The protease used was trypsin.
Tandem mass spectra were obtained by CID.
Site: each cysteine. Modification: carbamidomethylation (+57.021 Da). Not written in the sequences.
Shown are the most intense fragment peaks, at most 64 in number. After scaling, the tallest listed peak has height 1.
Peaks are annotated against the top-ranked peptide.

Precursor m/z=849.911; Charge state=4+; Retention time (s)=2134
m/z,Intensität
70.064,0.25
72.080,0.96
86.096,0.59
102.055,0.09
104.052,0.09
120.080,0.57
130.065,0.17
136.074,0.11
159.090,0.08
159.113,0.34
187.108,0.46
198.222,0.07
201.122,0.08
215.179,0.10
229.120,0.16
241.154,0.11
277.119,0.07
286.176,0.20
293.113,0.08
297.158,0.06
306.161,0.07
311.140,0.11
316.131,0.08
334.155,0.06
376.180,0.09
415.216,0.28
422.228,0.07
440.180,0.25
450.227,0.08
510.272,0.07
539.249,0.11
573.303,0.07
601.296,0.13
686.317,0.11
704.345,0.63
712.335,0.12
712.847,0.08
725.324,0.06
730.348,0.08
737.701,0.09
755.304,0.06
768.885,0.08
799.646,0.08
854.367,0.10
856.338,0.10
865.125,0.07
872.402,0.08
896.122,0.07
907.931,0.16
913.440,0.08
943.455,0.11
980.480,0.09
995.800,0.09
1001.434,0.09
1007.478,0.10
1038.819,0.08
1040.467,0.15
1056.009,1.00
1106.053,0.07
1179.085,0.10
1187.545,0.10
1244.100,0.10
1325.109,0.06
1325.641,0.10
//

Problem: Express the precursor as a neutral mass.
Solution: The expression (m/z − 1.00728) × 4 evaluates to 3395.615 Da.

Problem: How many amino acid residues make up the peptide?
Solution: 29 residues long.

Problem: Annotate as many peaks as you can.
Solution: [(70.064, "immonium P"), (72.080, "immonium V"), (86.096, "immonium L/I"), (102.055, "immonium E"), (104.052, "immonium M"), (120.080, "immonium F"), (136.074, "immonium Y"), (159.090, "immonium W"), (159.113, "a(2)+"), (187.108, "b(2)+"), (201.122, "y(5)+++"), (277.119, "int. EF"), (286.176, "b(3)+"), (293.113, "int. YE"), (297.158, "int. PGAA"), (306.161, "int. WF-CO"), (311.140, "int. FY"), (316.131, "int. EW"), (334.155, "int. WF"), (415.216, "b(4)+"), (440.180, "int. FYE"), (539.249, "int. YEFV"), (573.303, "a(5)+"), (601.296, "b(5)+"), (704.345, "y(19)+++"), (712.335, "y(12)++"), (730.348, "b(6)-H2O+"), (768.885, "y(13)++"), (907.931, "y(15)++"), (943.455, "y(16)++"), (1007.478, "y(18)++"), (1040.467, "b(8)+"), (1056.009, "y(19)++"), (1179.085, "y(21)++"), (1187.545, "b(9)+"), (1325.109, "y(23)++")]

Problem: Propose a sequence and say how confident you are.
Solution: SVVEWFYEFVPGAAFMLGFSERMDKNPSR - high

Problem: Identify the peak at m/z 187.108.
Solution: m/z 187.108 corresponds to b(2)+, i.e. the first 2 residues (SV), charge 1+.

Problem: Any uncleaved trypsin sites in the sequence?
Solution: Missed cleavages: 2; C-terminal to R22 and K25.